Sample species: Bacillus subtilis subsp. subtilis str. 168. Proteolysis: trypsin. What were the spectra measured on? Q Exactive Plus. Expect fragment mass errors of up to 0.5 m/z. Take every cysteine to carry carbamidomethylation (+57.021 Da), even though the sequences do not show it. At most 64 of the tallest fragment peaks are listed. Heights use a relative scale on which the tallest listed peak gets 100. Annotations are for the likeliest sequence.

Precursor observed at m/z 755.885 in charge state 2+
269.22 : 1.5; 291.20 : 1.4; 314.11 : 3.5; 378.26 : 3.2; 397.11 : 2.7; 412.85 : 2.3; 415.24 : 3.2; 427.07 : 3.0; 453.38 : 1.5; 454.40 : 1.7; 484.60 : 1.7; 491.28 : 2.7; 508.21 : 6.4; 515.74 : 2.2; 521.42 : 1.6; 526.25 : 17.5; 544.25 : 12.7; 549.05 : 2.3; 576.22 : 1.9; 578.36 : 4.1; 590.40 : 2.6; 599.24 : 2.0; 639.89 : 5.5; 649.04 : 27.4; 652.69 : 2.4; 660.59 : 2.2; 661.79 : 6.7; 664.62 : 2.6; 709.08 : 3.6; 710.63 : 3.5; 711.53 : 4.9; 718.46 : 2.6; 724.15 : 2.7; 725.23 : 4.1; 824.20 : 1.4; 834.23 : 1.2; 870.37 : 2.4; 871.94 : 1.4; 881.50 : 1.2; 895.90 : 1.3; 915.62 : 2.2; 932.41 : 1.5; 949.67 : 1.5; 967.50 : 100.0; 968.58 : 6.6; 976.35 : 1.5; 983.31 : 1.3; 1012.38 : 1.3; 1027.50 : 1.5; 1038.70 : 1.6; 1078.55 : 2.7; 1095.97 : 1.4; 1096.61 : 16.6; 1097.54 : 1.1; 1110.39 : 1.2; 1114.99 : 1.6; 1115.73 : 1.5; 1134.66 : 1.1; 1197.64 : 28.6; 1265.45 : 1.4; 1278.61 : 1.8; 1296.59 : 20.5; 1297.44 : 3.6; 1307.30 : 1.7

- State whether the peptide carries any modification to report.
  None.

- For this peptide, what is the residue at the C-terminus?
  Lysine (K)

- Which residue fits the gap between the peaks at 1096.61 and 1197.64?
  The difference is 101.03, which corresponds to threonine (T), residue mass 101.05.

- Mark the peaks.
  378.26 [y4], 491.28 [y5], 578.36 [y6], 870.37 [y8], 967.50 [y9], 1096.61 [y10], 549.05 [y10++], 1197.64 [y11], 1296.59 [y12], 649.04 [y12++], 314.11 [b3], 415.24 [b4], 544.25 [b5], 1078.55 [y10-H2O], 397.11 [b4-H2O], 526.25 [b5-H2O], 915.62 [b8-H2O], 968.58 [y9 isotope], 1097.54 [y10 isotope], 1297.44 [y12 isotope]

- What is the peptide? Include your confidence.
  TIVTEPYESISSGK (confidence 0.99)

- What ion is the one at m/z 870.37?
  Ion y8 is the peak at m/z 870.37: the last 8 residues (YESISSGK), charge 1+.

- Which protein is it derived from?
  Methyl-accepting chemotaxis protein TlpA (tlpA, P39216), residues 150 to 163.